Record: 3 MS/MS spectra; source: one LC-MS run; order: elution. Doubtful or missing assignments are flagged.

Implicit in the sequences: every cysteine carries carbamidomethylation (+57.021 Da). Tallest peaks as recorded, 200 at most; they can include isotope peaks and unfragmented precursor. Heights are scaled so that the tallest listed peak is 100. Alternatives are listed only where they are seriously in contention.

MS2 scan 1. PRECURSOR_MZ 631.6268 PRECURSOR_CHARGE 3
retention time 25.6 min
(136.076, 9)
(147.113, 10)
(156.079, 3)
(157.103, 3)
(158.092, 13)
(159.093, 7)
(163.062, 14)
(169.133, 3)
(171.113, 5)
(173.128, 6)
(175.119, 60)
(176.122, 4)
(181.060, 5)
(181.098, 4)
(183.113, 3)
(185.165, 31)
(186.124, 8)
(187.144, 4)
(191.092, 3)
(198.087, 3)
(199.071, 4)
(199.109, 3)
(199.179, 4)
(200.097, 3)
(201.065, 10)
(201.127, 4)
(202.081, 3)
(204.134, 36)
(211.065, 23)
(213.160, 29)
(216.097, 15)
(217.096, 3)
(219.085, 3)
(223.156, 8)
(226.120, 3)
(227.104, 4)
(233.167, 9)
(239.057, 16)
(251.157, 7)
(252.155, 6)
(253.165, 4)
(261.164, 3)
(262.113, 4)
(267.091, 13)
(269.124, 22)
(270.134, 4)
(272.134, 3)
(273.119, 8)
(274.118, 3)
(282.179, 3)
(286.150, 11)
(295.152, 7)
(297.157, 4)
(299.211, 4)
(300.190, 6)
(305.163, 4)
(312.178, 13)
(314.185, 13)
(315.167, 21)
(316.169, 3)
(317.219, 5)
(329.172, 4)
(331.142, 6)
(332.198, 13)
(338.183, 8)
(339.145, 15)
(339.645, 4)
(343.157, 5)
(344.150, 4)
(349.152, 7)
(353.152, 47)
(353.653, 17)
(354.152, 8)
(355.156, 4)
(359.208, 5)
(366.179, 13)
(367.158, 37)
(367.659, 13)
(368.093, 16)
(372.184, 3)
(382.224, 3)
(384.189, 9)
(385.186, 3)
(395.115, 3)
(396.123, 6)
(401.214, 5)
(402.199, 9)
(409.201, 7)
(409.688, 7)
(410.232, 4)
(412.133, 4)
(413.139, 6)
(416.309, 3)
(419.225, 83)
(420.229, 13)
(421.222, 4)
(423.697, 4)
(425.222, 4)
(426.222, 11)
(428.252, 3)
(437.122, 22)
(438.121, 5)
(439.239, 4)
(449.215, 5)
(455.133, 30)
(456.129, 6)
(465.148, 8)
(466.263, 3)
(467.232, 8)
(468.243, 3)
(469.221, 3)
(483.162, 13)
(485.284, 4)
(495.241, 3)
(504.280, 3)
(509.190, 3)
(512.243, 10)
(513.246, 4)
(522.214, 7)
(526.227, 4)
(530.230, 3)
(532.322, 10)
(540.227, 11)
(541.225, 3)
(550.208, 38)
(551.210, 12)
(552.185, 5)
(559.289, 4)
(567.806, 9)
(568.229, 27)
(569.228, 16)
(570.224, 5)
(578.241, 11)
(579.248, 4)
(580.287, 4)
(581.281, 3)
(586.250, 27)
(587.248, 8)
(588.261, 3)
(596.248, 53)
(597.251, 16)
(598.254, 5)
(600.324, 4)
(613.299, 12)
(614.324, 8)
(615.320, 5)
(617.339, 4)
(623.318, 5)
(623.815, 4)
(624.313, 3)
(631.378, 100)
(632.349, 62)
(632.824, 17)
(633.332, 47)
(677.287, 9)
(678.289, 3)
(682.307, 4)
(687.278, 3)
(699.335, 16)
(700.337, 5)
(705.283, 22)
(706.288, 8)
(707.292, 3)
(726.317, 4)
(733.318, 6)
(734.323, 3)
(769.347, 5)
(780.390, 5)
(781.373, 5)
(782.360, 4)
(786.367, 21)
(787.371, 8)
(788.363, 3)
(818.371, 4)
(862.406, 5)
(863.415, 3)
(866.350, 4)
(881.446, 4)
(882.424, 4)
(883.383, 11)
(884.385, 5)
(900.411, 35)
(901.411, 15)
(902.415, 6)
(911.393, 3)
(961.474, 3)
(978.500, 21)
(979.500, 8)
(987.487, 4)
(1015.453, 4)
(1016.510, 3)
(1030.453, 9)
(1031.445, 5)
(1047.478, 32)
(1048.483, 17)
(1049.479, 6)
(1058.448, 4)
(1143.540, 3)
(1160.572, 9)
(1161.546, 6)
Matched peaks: y1 (175.119) | y2 (312.178) | y3 (426.222) | y4 (586.250) | y5 (699.335) | y6 (786.367) | y7 (900.411) | y8 (1047.478) | y9 (1160.572) | b4 (483.162) | b5 (596.248) | b6 2+ (367.158) | b7 2+ (423.697) | y1-NH3 (158.092) | y2-NH3 (295.152) | y5-NH3 (682.307) | y6-NH3 (769.347) | y7-NH3 (883.383) | y8-NH3 (1030.453) | y9-NH3 (1143.540) | b2-H2O (267.091) | b5-H2O (578.241) | int NSI-H2O (297.157) | int NSI (315.167) | int FNS-H2O (331.142) | int SLH (338.183) | int FNS (349.152) | int HE(-18.01)SL (449.215) | y1 isotope (176.122) | int NSI isotope (316.169) | b6 2+ isotope (367.659) | b5-H2O isotope (579.248) | y4 isotope (587.248) | b5 isotope (597.251) | b5 2nd isotope (598.254) | y5 isotope (700.337) | y6 isotope (787.371) | y7-NH3 isotope (884.385) | y7 isotope (901.411) | y7 2nd isotope (902.415) | y8 isotope (1048.483) | y8 2nd isotope (1049.479)
Candidates: {"M(+15.99)HE(-18.01)SLHLFNSICNHR": "40%", "M(+15.99)HES(-18.01)LHLFNSICNHR": "30%"}
Localization is not certain.

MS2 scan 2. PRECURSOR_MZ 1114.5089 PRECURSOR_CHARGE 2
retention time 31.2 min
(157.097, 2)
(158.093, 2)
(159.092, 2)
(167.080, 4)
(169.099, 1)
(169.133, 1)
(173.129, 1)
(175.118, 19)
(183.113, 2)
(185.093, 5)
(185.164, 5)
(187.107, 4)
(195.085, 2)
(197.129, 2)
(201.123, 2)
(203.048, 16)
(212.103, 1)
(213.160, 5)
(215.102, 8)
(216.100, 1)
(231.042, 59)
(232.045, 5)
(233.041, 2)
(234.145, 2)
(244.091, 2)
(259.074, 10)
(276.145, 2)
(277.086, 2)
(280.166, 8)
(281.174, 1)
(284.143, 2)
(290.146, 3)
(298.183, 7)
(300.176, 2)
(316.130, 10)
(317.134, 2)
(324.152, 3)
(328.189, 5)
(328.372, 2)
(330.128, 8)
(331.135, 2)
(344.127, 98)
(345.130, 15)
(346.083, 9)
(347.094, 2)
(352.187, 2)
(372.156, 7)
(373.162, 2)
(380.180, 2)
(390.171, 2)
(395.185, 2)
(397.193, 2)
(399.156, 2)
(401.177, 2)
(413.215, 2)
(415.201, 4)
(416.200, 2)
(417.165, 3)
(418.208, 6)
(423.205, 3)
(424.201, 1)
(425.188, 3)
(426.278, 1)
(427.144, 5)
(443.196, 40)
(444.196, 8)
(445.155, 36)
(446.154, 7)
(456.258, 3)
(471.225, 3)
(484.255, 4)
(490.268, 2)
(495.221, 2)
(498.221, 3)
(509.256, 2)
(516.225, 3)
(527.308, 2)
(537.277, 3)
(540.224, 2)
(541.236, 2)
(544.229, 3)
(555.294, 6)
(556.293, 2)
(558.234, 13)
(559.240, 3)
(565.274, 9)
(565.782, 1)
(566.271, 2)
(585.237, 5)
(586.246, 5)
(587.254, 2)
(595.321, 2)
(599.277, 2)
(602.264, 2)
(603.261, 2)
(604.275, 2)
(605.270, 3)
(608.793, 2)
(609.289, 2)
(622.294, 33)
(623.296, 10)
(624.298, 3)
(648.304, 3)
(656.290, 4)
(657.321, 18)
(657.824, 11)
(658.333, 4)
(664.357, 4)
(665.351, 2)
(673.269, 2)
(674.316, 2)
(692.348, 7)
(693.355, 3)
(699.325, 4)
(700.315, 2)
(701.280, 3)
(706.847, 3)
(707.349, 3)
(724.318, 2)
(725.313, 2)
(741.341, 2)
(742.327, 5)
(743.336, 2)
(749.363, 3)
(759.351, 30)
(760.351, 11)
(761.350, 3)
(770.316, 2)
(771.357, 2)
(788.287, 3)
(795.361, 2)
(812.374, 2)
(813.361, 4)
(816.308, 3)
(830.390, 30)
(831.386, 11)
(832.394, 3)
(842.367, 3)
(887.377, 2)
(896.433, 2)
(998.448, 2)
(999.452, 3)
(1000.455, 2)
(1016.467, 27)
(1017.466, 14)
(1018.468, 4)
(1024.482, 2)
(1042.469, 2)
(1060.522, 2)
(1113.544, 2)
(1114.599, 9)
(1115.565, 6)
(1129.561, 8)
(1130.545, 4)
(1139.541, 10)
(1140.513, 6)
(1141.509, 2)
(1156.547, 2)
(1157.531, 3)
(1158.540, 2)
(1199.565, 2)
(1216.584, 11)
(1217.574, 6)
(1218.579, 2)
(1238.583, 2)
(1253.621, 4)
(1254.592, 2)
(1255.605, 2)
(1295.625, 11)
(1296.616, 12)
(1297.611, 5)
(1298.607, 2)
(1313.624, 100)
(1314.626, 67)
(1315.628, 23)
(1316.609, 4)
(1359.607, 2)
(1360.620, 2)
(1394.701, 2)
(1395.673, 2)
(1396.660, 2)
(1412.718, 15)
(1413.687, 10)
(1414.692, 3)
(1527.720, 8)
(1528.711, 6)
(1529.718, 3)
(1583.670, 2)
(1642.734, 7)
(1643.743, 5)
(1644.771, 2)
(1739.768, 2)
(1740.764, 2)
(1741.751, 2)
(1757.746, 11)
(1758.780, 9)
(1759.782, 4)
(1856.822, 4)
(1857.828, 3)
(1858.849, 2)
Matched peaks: y1 (175.118) | y2 (290.146) | y3 (418.208) | y4 (565.274) | y5 (622.294) | y6 (759.351) | y7 (830.390) | y8 (1016.467) | y9 (1129.561) | y10 (1216.584) | y10 2+ (608.793) | y11 (1313.624) | y11 2+ (657.321) | y12 (1412.718) | y12 2+ (706.847) | y13 (1527.720) | y14 (1642.734) | y16 (1856.822) | b2 (259.074) | b3 (372.156) | b4 (471.225) | b5 (586.246) | b6 (701.280) | b7 (816.308) | y1-NH3 (158.093) | y3-NH3 (401.177) | y5-H2O (604.275) | y5-NH3 (605.270) | y6-H2O (741.341) | y6-NH3 (742.327) | y7-H2O (812.374) | y7-NH3 (813.361) | y8-H2O (998.448) | y8-NH3 (999.452) | y10-NH3 (1199.565) | y11-H2O (1295.625) | y11-NH3 (1296.616) | y11-H2O 2+ (648.304) | y12-H2O (1394.701) | y12-NH3 (1395.673) | y15-H2O (1739.768) | int PS-CO (157.097) | int PS-H2O (167.080) | int VP-CO (169.133) | int SL-CO (173.129) | int SL-H2O (183.113) | int PS (185.093) | int IV-CO (185.164) | int VD-CO (187.107) | int HG (195.085) | int VP (197.129) | int SL (201.123) | int IV (213.160) | int VD (215.102) | int QD-CO (216.100) | int QD (244.091) | int IVD (328.189) | int VDD (330.128) | int WAH (395.185) | int VDDD (445.155) | int PSLW (484.255) | int PSLWA (555.294) | int PSLWAH (692.348) | immonium W (159.092) | b3 isotope (373.162) | int PSLWA isotope (556.293) | b5 isotope (587.254) | y5 isotope (623.296) | y5 2nd isotope (624.298) | y11 2+ isotope (657.824) | int PSLWAH isotope (693.355) | y12 2+ isotope (707.349) | y6-NH3 isotope (743.336) | y6 isotope (760.351) | y6 2nd isotope (761.350) | y7 isotope (831.386) | y7 2nd isotope (832.394) | y8-NH3 isotope (1000.455) | y8 isotope (1017.466) | y8 2nd isotope (1018.468) | y11-NH3 isotope (1297.611) | y11-NH3 2nd isotope (1298.607) | y11 isotope (1314.626) | y11 2nd isotope (1315.628) | y13 isotope (1528.711) | y13 2nd isotope (1529.718) | y14 isotope (1643.743) | y15-H2O isotope (1740.764) | y16 isotope (1857.828)
Candidates: {"M(+15.99)E(-18.01)IVDDDVPSLWAHGFQDR": "80%", "M(+15.99)EIVD(-18.01)DDVPSLWAHGFQDR": "5%"}
Localization is not certain.

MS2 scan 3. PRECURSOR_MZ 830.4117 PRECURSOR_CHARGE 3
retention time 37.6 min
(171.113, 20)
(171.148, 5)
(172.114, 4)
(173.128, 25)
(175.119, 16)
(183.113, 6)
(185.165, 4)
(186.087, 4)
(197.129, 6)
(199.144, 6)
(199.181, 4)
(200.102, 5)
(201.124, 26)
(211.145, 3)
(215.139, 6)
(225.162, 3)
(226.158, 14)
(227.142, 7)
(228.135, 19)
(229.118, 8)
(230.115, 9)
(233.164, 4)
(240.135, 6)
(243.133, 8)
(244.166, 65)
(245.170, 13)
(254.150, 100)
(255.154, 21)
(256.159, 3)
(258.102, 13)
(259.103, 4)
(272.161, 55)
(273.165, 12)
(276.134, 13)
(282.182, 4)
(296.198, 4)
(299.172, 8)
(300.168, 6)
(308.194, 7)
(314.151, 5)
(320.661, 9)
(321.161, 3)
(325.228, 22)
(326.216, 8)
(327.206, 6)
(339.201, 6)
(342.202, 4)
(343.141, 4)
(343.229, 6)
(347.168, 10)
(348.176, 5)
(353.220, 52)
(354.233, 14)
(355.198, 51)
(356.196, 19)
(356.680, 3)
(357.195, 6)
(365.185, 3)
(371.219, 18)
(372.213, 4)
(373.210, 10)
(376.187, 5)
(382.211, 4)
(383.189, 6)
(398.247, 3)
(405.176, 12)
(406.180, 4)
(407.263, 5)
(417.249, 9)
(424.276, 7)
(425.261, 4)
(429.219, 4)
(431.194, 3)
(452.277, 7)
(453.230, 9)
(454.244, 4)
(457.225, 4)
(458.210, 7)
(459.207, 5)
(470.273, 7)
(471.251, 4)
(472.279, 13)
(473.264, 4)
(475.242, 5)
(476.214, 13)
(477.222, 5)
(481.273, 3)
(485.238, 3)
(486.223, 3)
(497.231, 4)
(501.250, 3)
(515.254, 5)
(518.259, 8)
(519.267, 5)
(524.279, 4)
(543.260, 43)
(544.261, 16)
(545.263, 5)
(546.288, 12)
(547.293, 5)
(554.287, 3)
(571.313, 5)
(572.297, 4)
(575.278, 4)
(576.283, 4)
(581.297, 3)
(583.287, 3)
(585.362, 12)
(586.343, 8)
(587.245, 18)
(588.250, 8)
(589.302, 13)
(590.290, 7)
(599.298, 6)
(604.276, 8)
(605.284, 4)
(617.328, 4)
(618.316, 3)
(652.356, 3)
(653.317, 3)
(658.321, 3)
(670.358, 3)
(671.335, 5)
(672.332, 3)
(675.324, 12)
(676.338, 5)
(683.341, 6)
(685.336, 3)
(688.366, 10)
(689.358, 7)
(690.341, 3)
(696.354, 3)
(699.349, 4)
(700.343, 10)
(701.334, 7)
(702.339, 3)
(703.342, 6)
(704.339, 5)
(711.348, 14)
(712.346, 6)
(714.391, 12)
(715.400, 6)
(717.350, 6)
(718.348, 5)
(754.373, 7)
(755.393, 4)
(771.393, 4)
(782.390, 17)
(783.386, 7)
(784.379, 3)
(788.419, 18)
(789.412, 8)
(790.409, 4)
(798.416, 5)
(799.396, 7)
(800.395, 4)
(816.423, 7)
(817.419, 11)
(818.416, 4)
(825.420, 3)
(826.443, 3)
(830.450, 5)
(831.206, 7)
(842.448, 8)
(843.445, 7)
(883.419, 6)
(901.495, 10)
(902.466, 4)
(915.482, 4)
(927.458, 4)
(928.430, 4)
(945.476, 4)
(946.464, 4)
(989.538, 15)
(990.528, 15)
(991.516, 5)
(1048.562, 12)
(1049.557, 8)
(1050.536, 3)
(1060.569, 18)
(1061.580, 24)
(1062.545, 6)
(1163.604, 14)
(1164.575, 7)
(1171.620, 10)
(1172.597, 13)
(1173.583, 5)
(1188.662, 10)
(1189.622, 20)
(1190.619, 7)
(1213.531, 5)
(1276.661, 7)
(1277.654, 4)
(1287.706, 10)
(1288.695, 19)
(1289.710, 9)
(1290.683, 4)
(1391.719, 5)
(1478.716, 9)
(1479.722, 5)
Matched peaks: y1 (175.119) | y3 (417.249) | y4 (546.288) | y5 (675.324) | y6 (788.419) | y7 (901.495) | y8 (1048.562) | y9 (1163.604) | y10 (1276.661) | y11 (1391.719) | y11 2+ (696.354) | y12 (1478.716) | y21 2+ (1171.620) | b4 (429.219) | b5 (543.260) | b7 (711.348) | b8 (782.390) | b9 (883.419) | b12 (1213.531) | y6-NH3 (771.393) | b2-CH4SO (183.113) | b3-CH4SO (296.198) | b5 isotope (544.261) | b5 2nd isotope (545.263) | y4 isotope (547.293) | b7 isotope (712.346) | y8 isotope (1049.557) | y10 isotope (1277.654) | y12 isotope (1479.722)
Candidates: {"M(+15.99)VIS(-18.01)NPAATQSDIDFLIEEIER": "75%"}

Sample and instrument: This sample is of Mus musculus origin. Conditions of this sample: strain: C57BL/6J; material: retina; extract: global proteome (no glycan enrichment). The protein sample was treated with trypsin for digestion. Spectra were recorded on LTQ Orbitrap Velos using HCD fragmentation.